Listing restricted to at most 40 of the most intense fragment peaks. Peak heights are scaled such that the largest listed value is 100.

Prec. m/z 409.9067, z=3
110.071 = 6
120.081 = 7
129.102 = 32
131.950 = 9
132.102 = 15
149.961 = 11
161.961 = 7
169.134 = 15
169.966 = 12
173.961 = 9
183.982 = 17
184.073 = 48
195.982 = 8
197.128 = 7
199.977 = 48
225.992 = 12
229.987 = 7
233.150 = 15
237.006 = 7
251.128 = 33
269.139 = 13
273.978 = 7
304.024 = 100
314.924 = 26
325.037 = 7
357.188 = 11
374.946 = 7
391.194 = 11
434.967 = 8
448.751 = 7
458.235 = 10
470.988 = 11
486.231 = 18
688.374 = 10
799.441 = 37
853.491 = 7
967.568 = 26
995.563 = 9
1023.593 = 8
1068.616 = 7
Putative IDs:
1. REAEKGKPVTL (99%)
Modified residues: none | Formula: C53H94N16O17 | Error: -0.0 ppm | Backbone bonds with an ion: 6 of 10 | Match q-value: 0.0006 | Protein: Cytochrome P450 3A5 (CYP3A5, P20815) | Organism: Homo sapiens | Measured neutral mass: 1226.698 Da | Order taken from the database: R1-A3, K5-K7
What each peak is:
132.10  y1
233.15  y2
357.19  b3
448.75  b8²⁺
458.24  a4
486.23  b4
799.44  b7
967.57  a9
995.56  b9

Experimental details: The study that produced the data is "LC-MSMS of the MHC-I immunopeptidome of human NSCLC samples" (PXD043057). Sample organism: Homo sapiens. The experiment did not involve protease digestion of the sample. Source instrument: orbitrap.